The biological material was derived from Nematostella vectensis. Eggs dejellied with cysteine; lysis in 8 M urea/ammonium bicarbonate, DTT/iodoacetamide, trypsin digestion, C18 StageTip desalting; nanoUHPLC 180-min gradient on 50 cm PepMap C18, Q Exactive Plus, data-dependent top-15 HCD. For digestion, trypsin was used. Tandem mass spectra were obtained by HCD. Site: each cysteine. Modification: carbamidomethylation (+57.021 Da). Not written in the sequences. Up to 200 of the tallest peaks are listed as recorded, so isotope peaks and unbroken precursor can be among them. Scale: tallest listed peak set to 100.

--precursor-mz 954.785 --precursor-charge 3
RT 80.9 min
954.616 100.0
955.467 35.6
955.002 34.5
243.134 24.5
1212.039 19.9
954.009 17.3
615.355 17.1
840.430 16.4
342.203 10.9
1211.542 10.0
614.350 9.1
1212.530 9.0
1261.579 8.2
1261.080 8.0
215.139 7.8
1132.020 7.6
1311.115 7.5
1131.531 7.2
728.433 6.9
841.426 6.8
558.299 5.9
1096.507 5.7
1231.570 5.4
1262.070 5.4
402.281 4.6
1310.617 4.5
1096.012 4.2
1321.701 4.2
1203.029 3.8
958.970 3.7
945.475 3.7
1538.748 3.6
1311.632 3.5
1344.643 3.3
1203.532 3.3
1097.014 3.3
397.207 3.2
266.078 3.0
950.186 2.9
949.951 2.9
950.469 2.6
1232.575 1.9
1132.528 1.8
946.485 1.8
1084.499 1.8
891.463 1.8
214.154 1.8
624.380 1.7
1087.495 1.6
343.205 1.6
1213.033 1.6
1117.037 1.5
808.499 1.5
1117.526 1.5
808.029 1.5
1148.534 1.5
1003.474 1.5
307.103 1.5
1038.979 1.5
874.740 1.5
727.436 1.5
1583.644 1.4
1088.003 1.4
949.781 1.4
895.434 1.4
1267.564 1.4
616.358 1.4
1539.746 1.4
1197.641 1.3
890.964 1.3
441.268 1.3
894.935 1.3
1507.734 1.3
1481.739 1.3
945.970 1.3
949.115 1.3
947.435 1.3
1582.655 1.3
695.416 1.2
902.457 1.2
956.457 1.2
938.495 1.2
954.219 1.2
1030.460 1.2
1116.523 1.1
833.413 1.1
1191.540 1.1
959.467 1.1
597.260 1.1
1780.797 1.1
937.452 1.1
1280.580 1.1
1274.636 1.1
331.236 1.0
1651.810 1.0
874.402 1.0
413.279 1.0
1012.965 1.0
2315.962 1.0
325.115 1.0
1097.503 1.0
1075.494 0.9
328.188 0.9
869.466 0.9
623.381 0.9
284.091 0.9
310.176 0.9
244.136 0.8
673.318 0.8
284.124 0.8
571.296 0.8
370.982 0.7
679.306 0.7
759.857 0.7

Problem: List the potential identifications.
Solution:
#1 IEVVCANCGAHLGHLFEDGPQPTGQR (prob. 99%)

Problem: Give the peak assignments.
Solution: {"215.139": "a2", "243.134": "b2", "244.136": "b2 iso1", "310.176": "internal-EVV-H2O", "328.188": "internal-EVV", "342.203": "b3", "343.205": "b3 iso1", "441.268": "b4", "558.299": "y5", "597.260": "b11-H2O^2", "759.857": "b14^2", "840.430": "y8", "841.426": "y8 iso1", "894.935": "y16^2", "895.434": "y16^2 iso1", "937.452": "y9-H2O", "949.115": "precursor-NH3^3", "949.951": "y18-H2O^2", "950.469": "y18-NH3^2", "958.970": "y18^2", "959.467": "y18^2 iso1", "1030.460": "y19-NH3^2", "1038.979": "y19^2", "1084.499": "y10", "1087.495": "y20-NH3^2", "1088.003": "y20-NH3^2 iso1", "1096.012": "y20^2", "1096.507": "y20^2 iso1", "1097.014": "y20^2 iso2", "1131.531": "y21^2", "1203.029": "y22-NH3^2", "1203.532": "y22-NH3^2 iso1", "1211.542": "b11", "1231.570": "y11", "1232.575": "y11 iso1", "1261.080": "y23^2", "1261.579": "y23^2 iso1", "1262.070": "y23^2 iso2", "1280.580": "b24^2", "1310.617": "y24^2", "1311.115": "y24^2 iso1", "1344.643": "y12", "1481.739": "y13", "1538.748": "y14", "1539.746": "y14 iso1", "1651.810": "y15"}

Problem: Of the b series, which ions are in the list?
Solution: b2, b3, b4, b11, b14 and b24.